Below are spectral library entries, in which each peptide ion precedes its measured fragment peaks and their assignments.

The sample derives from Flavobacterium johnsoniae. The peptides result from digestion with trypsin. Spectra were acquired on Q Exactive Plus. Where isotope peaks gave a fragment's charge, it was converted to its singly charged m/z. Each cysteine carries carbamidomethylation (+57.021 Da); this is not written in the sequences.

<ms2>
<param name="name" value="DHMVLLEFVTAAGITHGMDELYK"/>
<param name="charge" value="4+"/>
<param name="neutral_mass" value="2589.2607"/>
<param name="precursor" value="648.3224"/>
<ions>
<peak mz="183.149" intensity="32"/>
<peak mz="185.165" intensity="9"/>
<peak mz="192.920" intensity="7"/>
<peak mz="211.145" intensity="21"/>
<peak mz="219.149" intensity="10"/>
<peak mz="253.093" intensity="8" ann="b2+"/>
<peak mz="310.175" intensity="12" ann="y2+"/>
<peak mz="321.131" intensity="9"/>
<peak mz="324.229" intensity="22"/>
<peak mz="341.191" intensity="9"/>
<peak mz="384.134" intensity="20" ann="b3+"/>
<peak mz="407.210" intensity="7"/>
<peak mz="414.234" intensity="7"/>
<peak mz="435.726" intensity="7"/>
<peak mz="456.219" intensity="7"/>
<peak mz="483.204" intensity="40" ann="b4+"/>
<peak mz="502.928" intensity="7"/>
<peak mz="596.288" intensity="36" ann="b5+"/>
<peak mz="632.305" intensity="21" ann="y11++"/>
<peak mz="703.342" intensity="15" ann="y13++"/>
<peak mz="709.368" intensity="37" ann="b6+"/>
<peak mz="726.374" intensity="7"/>
<peak mz="838.412" intensity="100" ann="b7+"/>
<peak mz="842.359" intensity="13"/>
<peak mz="855.396" intensity="28" ann="y7+"/>
<peak mz="870.446" intensity="7"/>
<peak mz="888.441" intensity="21"/>
<peak mz="955.447" intensity="15"/>
<peak mz="969.495" intensity="9"/>
<peak mz="985.479" intensity="33" ann="b8+"/>
<peak mz="987.507" intensity="34"/>
<peak mz="992.453" intensity="27" ann="y8+"/>
<peak mz="1067.479" intensity="9"/>
<peak mz="1084.493" intensity="25"/>
<peak mz="1093.499" intensity="64" ann="y9+"/>
<peak mz="1183.564" intensity="14"/>
<peak mz="1263.614" intensity="9" ann="y11+"/>
<peak mz="1296.629" intensity="11"/>
<peak mz="1334.642" intensity="52" ann="y12+"/>
<peak mz="1506.739" intensity="95" ann="y14+"/>
</ions>
</ms2>
Probability correct: 0.99